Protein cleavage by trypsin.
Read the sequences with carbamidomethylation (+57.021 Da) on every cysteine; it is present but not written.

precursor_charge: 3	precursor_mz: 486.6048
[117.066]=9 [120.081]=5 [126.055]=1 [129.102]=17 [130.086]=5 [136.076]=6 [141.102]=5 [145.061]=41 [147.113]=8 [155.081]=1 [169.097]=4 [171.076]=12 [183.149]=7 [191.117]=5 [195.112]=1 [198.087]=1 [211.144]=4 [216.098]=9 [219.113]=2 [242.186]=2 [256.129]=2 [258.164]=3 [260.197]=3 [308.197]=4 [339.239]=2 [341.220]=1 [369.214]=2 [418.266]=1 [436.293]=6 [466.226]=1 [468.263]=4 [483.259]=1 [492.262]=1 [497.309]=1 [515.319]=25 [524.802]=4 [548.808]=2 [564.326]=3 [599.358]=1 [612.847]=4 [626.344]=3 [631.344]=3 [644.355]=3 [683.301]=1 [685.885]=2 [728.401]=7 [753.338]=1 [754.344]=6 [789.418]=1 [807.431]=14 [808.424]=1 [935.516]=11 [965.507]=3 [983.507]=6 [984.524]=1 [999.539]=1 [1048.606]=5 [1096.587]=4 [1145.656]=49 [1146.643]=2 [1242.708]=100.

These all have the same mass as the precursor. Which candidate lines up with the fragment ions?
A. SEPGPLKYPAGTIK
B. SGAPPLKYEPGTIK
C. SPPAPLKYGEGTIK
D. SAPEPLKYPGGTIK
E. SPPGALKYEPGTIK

It is B, SGAPPLKYEPGTIK. Per candidate, the matched b and y ions number 4 for A, 16 for B, 4 for C, 7 for D and 12 for E.

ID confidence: 99%
Fragment annotation: 1242.71 [y11], 1145.66 [y10], 145.06 [b2], 515.32 [y5], 129.10 [y1-H2O], 807.43 [y7], 935.52 [y8], 216.10 [b3], 117.07 [a2], 147.11 [y1], 183.15 [int. PL-CO], 728.40 [int. PPLKYE], 436.29 [int. PPLK], 136.08 [imm Y], 130.09 [y1-NH3], 1048.61 [y9], 141.10 [int. AP-CO], 612.85 [y11-H2O++], 468.26 [y8++], 308.20 [int. PPL], 169.10 [int. AP], 524.80 [y9++], 211.14 [int. PL], 631.34 [int. PLKYE], 260.20 [y2], 644.36 [y6], 564.33 [y10-H2O++], 258.16 [y5++], 339.24 [int. PLK], 256.13 [int. PGT], 685.89 [y13++], 369.21 [int. PGTI], 242.19 [y2-H2O], 789.42 [y7-H2O], 497.31 [y5-H2O], 418.27 [y4], 599.36 [int. PPLKY], 198.09 [b3-H2O], 155.08 [int. PG], 195.11 [int. PP]